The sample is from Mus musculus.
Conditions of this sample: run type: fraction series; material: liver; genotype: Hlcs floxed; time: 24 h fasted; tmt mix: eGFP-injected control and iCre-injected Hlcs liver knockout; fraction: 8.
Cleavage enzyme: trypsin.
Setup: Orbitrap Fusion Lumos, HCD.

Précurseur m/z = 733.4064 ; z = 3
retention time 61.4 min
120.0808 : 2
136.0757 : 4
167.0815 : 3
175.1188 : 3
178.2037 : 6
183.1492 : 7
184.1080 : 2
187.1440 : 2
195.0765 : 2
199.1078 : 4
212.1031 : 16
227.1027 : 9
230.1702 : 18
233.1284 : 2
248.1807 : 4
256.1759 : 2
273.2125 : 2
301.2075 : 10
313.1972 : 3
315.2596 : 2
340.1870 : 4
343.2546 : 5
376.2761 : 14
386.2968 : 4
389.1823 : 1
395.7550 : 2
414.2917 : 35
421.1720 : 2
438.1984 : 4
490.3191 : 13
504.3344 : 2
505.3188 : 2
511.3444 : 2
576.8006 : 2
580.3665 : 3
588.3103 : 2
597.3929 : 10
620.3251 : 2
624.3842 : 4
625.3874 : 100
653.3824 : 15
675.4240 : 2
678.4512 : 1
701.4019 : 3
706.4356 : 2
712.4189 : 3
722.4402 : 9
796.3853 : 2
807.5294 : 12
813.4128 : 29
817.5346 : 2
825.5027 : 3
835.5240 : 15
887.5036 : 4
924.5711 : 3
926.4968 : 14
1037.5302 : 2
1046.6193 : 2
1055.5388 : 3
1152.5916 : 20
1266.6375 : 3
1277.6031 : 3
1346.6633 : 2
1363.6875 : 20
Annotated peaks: {"376.2761": "y1 +K(tmt)", "490.3191": "y2 +N", "653.3824": "y3 +Y", "813.4128": "y4 +C(cam)", "926.4968": "y5 +I", "1055.5388": "y6 +E", "1152.5916": "y7 +P", "576.8006": "y7(2+)", "1266.6375": "y8 +N", "1363.6875": "y9 +P", "301.2075": "b1 +(tmt)-A", "414.2917": "b2 +L", "511.3444": "b3 +P", "625.3874": "b4 +N", "722.4402": "b5 +P", "835.5240": "b6 +I", "1046.6193": "b8 +PN", "796.3853": "y4-17", "1037.5302": "y6-18", "1346.6633": "y9-17", "273.2125": "a1", "386.2968": "a2", "597.3929": "a4", "807.5294": "a6", "184.1080": "int(PN-28)", "199.1078": "int(PE-28)", "212.1031": "int(PN)", "227.1027": "int(PE)", "340.1870": "int(PEI)", "438.1984": "int(PNPE)", "136.0757": "immonium Y", "230.1702": "whole tag"}
Leading candidate: (tmt)-ALPNPIPNPEIC(cam)YNK(tmt)
P(correct): 0.99
Runners-up: none
PTMs: a TMT 6/10/11-plex tag on the N-terminus, carbamidomethylation on C12 and a TMT 6/10/11-plex tag on K15 | Elemental formula: C94[13C]8H162N22[15N]2O27S | Bonds covered: 14 of 14 | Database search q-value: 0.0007 | Precursor neutral mass: 2197.197 Da | Peptide ends: one end was not made by the enzyme